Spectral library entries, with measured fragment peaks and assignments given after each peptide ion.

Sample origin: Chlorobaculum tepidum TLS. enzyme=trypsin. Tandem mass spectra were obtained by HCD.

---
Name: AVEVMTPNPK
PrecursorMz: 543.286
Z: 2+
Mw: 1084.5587
mass_to_charge: [182.128, 183.112, 186.123, 188.037, 200.139, 201.123, 205.064, 205.100, 212.103, 214.118, 215.139, 219.113, 226.118, 226.155, 229.118, 233.095, 233.232, 244.165, 247.110, 262.085, 263.986, 272.172, 274.103, 277.118, 283.111, 283.140, 300.155, 311.106, 341.183, 342.147, 358.210, 360.192, 389.214, 399.223, 401.215, 402.895, 408.223, 424.190, 438.234, 440.224, 443.194, 455.261, 474.725, 479.226, 501.756, 530.258, 556.308, 575.279, 658.739, 662.310, 669.340, 677.324, 687.349, 696.308, 728.306, 729.382, 775.395, 786.417, 809.385, 817.384, 838.416, 858.433, 873.407, 881.379, 897.448, 915.460, 938.457, 948.443, 1002.104]
h: [48, 172, 48, 90, 98, 279, 98, 58, 188, 68, 44, 125, 70, 92, 194, 57, 45, 487, 92, 67, 42, 232, 50, 69, 355, 47, 415, 143, 87, 63, 131, 79, 58, 53, 72, 47, 49, 111, 110, 89, 92, 999, 111, 91, 46, 139, 411, 121, 50, 807, 141, 149, 601, 64, 51, 74, 511, 562, 71, 250, 119, 72, 79, 132, 156, 842, 184, 159, 62]
assignment: [null, null, null, null, null, "internal VE-CO", null, "internal MT-CO", "internal PN", null, null, null, null, "y2-H2O", "internal VE", "internal MT", null, "y2", null, null, null, null, null, null, null, null, "b3", null, "y3-NH3", null, "y3", null, null, "b4", null, null, null, null, "y4-NH3", null, null, "y4", null, null, null, null, "y5", null, null, null, "y6-H2O", null, "y6", null, null, null, null, "y7", null, null, null, null, null, null, "y8-H2O", "y8", null, null, null]
Probability: 99%

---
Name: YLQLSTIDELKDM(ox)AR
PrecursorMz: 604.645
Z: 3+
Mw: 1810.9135
mass_to_charge: [181.097, 183.112, 187.144, 196.145, 197.129, 201.123, 214.155, 215.139, 224.139, 225.124, 226.155, 231.113, 242.150, 243.134, 245.077, 246.157, 249.160, 259.092, 262.152, 277.155, 284.161, 303.214, 311.172, 329.193, 330.166, 344.196, 372.192, 393.192, 395.193, 405.214, 410.204, 413.201, 419.209, 426.245, 430.717, 432.256, 444.220, 465.239, 475.752, 478.275, 485.914, 490.247, 497.237, 506.593, 506.926, 508.217, 534.264, 553.780, 572.311, 577.310, 579.325, 588.769, 615.819, 636.313, 638.811, 647.820, 651.394, 672.365, 685.399, 689.360, 690.356, 696.370, 704.361, 708.368, 715.392, 722.433, 727.383, 727.882, 728.375, 749.398, 759.384, 759.881, 768.391, 768.892, 770.347, 814.440, 819.400, 825.440, 837.410, 878.439, 910.448, 929.470, 941.451, 950.491, 993.466, 1002.865, 1042.553, 1093.495, 1095.527, 1106.553, 1143.598, 1144.597, 1176.530, 1207.614, 1230.630, 1241.537, 1294.631, 1295.630, 1304.634, 1638.230]
h: [58, 56, 134, 54, 214, 103, 193, 84, 70, 75, 189, 67, 242, 101, 61, 80, 999, 92, 75, 312, 115, 344, 72, 127, 52, 129, 170, 105, 157, 130, 218, 48, 183, 63, 71, 162, 145, 52, 109, 47, 51, 75, 123, 66, 114, 171, 52, 169, 217, 222, 358, 177, 128, 143, 49, 408, 103, 112, 116, 53, 56, 82, 349, 500, 90, 72, 89, 211, 219, 124, 181, 264, 70, 119, 57, 168, 178, 61, 779, 158, 54, 410, 63, 91, 420, 51, 142, 80, 81, 128, 64, 67, 61, 67, 151, 48, 103, 124, 49, 53]
assignment: [null, null, null, null, null, null, null, null, null, null, null, null, null, null, null, "y2", "a2", null, null, "b2", null, null, null, "y3-CH4SO", "internal TID", null, null, "y3", null, "b3", null, null, null, null, "y7-H2O++", null, "y4-CH4SO", "y8-CH4SO++", null, null, null, null, "y8++", null, null, "y4", null, "y9++", "y5-CH4SO", null, null, null, "y11-CH4SO++", "y5", "y11-H2O++", "y11++", null, "y12-CH4SO++", "y6-CH4SO", null, null, null, "y12++", null, null, null, null, null, null, "y6", "y13-H2O++", "y13-NH3++", "y13++", "y13++ iso1", null, "y7-CH4SO", null, null, null, "y7", null, "y8-CH4SO", null, null, "y8", null, "y9-CH4SO", null, null, "y9", "y10-CH4SO", "y10-CH4SO iso1", null, null, "y11-CH4SO", null, "y11", "y11 iso1", null, null]
Probability: 99%